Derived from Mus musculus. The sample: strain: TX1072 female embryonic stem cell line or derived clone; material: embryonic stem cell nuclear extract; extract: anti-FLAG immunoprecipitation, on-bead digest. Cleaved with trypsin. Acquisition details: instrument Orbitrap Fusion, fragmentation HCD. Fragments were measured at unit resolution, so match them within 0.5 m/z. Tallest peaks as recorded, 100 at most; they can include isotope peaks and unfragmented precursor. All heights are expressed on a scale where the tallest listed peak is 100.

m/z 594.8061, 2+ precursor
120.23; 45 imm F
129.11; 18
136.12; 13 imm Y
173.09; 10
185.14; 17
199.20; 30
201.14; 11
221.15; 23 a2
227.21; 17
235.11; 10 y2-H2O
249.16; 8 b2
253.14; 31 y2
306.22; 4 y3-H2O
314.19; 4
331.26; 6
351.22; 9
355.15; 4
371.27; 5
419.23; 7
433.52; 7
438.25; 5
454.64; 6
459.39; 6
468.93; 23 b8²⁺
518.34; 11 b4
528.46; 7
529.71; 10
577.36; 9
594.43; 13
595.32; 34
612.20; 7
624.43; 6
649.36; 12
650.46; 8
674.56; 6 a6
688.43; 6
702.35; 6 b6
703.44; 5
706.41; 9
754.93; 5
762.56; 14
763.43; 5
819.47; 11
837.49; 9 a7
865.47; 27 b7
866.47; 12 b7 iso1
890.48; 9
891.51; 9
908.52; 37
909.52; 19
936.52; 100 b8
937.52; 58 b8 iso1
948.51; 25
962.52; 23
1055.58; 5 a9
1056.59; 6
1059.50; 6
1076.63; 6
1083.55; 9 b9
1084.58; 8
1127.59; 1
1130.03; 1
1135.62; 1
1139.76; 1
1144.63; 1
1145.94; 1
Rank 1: TFLRPSYAFS - confident, 99%
Modifications: none; Chemical formula: C57H81N13O15; Mass error: +0.1 ppm; Backbone bonds with an ion: 6 of 9; Protein's organism: Mus musculus; Order taken from the database: T1-F2, L3-R4, P5-S6